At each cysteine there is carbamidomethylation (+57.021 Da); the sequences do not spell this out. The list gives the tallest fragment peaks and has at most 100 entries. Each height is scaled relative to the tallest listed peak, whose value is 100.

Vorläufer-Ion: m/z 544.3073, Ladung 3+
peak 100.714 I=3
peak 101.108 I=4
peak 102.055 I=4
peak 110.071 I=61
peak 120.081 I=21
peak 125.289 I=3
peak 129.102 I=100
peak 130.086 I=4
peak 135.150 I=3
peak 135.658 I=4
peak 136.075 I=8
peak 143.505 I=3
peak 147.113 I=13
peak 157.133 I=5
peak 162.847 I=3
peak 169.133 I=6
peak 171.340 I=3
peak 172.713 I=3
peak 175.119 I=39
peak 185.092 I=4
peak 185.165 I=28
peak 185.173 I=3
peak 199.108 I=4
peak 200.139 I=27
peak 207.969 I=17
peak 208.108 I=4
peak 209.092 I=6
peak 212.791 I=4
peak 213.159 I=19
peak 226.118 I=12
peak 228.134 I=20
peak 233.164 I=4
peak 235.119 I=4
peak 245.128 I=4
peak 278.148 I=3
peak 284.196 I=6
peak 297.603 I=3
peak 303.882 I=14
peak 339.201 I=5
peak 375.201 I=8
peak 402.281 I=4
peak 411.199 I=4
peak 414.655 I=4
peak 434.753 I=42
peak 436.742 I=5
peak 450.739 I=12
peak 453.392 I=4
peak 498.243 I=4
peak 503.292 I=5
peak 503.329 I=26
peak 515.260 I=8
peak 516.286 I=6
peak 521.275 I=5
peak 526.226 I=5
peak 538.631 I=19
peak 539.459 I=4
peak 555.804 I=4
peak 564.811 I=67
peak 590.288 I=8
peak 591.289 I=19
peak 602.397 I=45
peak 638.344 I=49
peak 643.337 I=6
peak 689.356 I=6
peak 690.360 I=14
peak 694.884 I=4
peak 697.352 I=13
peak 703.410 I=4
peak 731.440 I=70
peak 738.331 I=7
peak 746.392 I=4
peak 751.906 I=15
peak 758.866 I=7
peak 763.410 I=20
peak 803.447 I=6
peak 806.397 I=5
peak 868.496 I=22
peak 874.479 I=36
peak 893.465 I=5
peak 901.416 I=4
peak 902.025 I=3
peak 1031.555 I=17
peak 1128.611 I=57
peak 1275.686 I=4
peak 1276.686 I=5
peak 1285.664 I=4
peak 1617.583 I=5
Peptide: KNIFPYHEVTVKR (very strong)
Modifications: none
Chemical formula: C76H119N21O19
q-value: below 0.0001
Species: Homo sapiens
Neutral mass: 1629.900 Da
Residues the ladder does not order: V11-K12
Matched peaks: y1 (175.119) | y3 (402.281) | y4 (503.329) | y5 (602.397) | y6 (731.440) | y7 (868.496) | y7²⁺ (434.753) | y8 (1031.555) | y8²⁺ (516.286) | y9 (1128.611) | y9²⁺ (564.811) | y10 (1275.686) | y10²⁺ (638.344) | y11²⁺ (694.884) | y12²⁺ (751.906) | b4 (503.292) | b6 (763.410) | b7²⁺ (450.739) | b8²⁺ (515.260) | y9-H2O²⁺ (555.804) | b2-NH3 (226.118) | b3-NH3 (339.201) | b6-NH3 (746.392) | a1 (101.108) | precursor-NH3³⁺ (538.631) | int(NI-CO) (200.139) | int(NI) (228.134) | int(FP) (245.128) | int(NIF) (375.201) | int(IFPY) (521.275) | imm E (102.055) | imm H (110.071) | imm F (120.081) | imm Y (136.075) | y10 isotope (1276.686)

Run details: The sample was prepared from Homo sapiens. Recorded for this sample: material: right atrium biopsy; clinical group: mitral valve regurgitation; fraction: 5. The peptides result from digestion with trypsin. Recorded with HCD fragmentation (instrument: Q Exactive).